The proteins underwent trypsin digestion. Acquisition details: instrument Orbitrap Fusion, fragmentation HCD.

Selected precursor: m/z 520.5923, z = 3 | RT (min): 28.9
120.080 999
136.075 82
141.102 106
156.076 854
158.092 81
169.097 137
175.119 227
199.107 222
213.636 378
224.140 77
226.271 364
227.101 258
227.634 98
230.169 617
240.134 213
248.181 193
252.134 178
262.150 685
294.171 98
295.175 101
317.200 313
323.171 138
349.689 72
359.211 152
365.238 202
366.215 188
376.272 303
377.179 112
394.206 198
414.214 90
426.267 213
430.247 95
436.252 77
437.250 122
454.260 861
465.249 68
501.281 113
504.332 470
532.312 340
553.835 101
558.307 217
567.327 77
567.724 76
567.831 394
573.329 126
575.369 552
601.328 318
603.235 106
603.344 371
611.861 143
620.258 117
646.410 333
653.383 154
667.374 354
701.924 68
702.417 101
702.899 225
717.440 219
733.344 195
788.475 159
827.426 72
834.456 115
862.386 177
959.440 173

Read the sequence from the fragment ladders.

The precursor, m/z 520.5923 with charge state 3+, has neutral mass 1558.755 Da.

y series | from C-terminus | start H2O + H+ (19.018):
y1 175.119: +156.101 = R
y2 262.150: +87.031 = S
y3 377.179: +115.029 = D
y5 620.258: +243.079 = a gap (could be D + Q, or E + N, in either order)
y6 733.344: +113.086 = L/I
y7 862.386: +129.042 = E
y8 959.440: +97.054 = P
End of the y ladder to MH+: 600.32 = a gap (residues unknown)

b series (read from the N-terminus; start 1.007, a proton):
b1 317.200: +316.193 = S with the terminal +229.16
b2 454.260: +137.060 = H
b3 601.328: +147.068 = F
b5 827.426: +226.098 = a gap (could be E + P, in either order)

Together the steps give (+229.16)-SHFPEL<243.079>DSR, with each open stretch written as its mass. Leu and Ile weigh the same, so both are written L.

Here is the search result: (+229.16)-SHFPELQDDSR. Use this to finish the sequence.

Gap 243.079 -> QD (243.086)
Whole peptide: calculated 1558.758 Da, measured 1558.755.

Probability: 99%
Peak identities: 120.080 = Imm-F, 158.092 = y(1)-NH3, 175.119 = y(1), 227.634 = b(2)^2, 230.169 = cleaved tag, 262.150 = y(2), 317.200 = b(1), 349.689 = b(4)^2, 377.179 = y(3), 414.214 = b(5)^2, 426.267 = a(2), 436.252 = b(2)-H2O, 454.260 = b(2), 573.329 = a(3), 601.328 = b(3), 603.235 = y(5)-NH3, 620.258 = y(5), 733.344 = y(6), 827.426 = b(5), 862.386 = y(7), 959.440 = y(8)